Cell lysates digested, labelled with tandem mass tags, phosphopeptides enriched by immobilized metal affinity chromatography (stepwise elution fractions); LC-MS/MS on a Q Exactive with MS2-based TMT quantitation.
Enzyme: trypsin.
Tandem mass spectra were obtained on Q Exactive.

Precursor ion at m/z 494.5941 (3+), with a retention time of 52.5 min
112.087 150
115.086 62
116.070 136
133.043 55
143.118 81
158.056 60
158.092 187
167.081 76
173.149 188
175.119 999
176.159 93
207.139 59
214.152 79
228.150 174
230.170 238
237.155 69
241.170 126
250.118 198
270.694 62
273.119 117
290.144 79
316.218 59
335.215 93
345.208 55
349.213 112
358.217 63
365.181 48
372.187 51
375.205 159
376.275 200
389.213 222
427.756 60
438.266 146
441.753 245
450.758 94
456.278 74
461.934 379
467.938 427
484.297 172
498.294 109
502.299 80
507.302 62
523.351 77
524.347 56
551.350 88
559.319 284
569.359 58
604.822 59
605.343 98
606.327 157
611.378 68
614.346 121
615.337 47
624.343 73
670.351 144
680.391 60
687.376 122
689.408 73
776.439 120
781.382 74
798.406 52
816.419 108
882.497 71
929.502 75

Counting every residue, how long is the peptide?
Its length is 10 residues.

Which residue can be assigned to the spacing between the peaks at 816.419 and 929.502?
A residue mass of 113.084, that of leucine or isoleucine (L/I), matches the observed gap of 113.083.

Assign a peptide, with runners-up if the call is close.
1) (tmt)-S(ph)RIEQGIVDR [99%]

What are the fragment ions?
  112.09 imm. R-NH3
  158.09 y1-NH3
  175.12 y1
  228.15 b2-H3PO4 2+
  230.17 tag ion
  273.12 y2-NH3
  290.14 y2
  349.21 b4-H3PO4 2+
  372.19 y3-NH3
  389.21 y3
  441.75 b6-H3PO4 2+
  461.93 precursor-H3PO4 3+
  498.29 b7-H3PO4 2+
  502.30 y4
  559.32 y5
  605.34 b9-H3PO4 2+
  670.35 y6-NH3
  687.38 y6
  798.41 y7-H2O
  816.42 y7
  882.50 b6-H3PO4
  929.50 y8

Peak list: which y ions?
y1, y2, y3, y4, y5, y6, y7 and y8.

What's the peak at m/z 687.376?
Peak at m/z 687.376, assigned y6: the last 6 residues (QGIVDR), charge 1+.

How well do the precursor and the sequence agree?
Against the calculated m/z of 494.5940, the error is +0.2 ppm.